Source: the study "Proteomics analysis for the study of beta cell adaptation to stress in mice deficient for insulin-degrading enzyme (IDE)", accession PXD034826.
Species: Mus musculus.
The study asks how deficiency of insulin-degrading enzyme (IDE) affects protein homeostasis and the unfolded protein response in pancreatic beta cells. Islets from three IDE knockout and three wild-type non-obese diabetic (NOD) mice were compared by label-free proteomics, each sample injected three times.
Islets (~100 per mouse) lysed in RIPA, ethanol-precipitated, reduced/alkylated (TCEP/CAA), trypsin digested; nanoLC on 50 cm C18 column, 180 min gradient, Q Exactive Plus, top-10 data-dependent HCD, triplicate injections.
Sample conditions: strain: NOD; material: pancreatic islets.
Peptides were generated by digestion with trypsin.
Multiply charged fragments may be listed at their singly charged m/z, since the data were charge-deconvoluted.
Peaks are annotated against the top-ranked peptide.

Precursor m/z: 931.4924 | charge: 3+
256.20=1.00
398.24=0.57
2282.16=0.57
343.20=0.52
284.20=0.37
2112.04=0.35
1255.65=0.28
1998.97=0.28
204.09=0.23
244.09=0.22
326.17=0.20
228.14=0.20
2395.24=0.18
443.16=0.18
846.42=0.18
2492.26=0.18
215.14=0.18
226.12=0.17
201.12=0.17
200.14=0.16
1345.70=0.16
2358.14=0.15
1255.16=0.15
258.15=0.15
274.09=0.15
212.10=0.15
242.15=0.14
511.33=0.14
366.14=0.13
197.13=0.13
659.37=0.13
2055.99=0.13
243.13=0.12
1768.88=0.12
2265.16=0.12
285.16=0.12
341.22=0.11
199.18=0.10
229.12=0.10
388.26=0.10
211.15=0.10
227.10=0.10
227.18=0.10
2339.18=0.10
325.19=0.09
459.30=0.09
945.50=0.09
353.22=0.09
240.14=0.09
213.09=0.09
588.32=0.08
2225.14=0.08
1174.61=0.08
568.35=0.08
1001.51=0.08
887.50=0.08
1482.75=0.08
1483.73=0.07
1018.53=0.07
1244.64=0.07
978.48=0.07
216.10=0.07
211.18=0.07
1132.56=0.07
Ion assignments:
388.26: y3+
459.30: y4+
659.37: y6+
1244.64: y11+
1345.70: y12+
1482.75: y13+
1768.88: y16+
1998.97: y18+
2112.04: y19+
2225.14: y20+
2282.16: y21+
2395.24: y22+
1255.16: y23++
284.20: b2+
398.24: b3+
511.33: b4+
568.35: b5+
258.15: y2-NH3+
2265.16: y21-NH3+
2492.26: y23-NH3+
256.20: a2+
197.13: int(IT-H2O)
199.18: int(LI-CO)
200.14: int(LN-CO)
201.12: int(EV-CO)
215.14: int(IT)
216.10: int(SQ)
227.18: int(LI)
228.14: int(LN)
229.12: int(EV)
242.15: int(LQ)
243.13: int(LE)
285.16: int(NLG)
341.22: int(LNL)
Peptide: [Carbamidomethyl]-LLNLGLITESQAHTLEDEVAEALQK (0.65) or something unlisted (0.35)
Neutral mass: 2791.455 Da